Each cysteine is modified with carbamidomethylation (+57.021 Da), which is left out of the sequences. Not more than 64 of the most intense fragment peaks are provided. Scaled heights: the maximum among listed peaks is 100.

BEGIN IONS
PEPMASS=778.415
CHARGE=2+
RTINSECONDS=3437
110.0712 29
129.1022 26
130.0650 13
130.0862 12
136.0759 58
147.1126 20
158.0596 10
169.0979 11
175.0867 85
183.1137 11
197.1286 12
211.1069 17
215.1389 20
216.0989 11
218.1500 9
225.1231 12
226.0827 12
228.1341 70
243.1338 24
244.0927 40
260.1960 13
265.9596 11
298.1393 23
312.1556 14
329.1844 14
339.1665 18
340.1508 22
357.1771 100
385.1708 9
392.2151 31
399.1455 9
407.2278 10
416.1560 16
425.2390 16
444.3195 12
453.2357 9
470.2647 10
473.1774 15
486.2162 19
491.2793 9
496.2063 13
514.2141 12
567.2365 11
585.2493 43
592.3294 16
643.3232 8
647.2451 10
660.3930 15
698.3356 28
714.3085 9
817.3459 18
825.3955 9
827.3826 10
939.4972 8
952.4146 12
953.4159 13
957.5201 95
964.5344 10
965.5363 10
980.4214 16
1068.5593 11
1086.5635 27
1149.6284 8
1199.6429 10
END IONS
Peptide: INELEPAESEAILK - almost certain, 99%
PTMs: none; Chemical formula: C68H114N16O25; Explained intensity: 47%; Neutral mass: 1554.815 Da
Peaks accounted for: y_1 (147.1126) | y_2 (260.1960) | y_4 (444.3195) | y_6 (660.3930) | y_9 (957.5201) | y_10 (1086.5635) | y_11 (1199.6429) | b_2 (228.1341) | b_3 (357.1771) | b_4 (470.2647) | y_1-H2O (129.1022) | y_1-NH3 (130.0862) | y_10-H2O (1068.5593) | b_2-NH3 (211.1069) | b_3-H2O (339.1665) | b_3-NH3 (340.1508) | b_4-NH3 (453.2357) | a_3 (329.1844) | int(EPA) (298.1393) | int(PAES) (385.1708) | int(NELE) (486.2162) | int(PAESE) (514.2141) | int(PAESEA) (585.2493)

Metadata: The protein sample was treated with trypsin for digestion. Instrument: Q Exactive, HCD.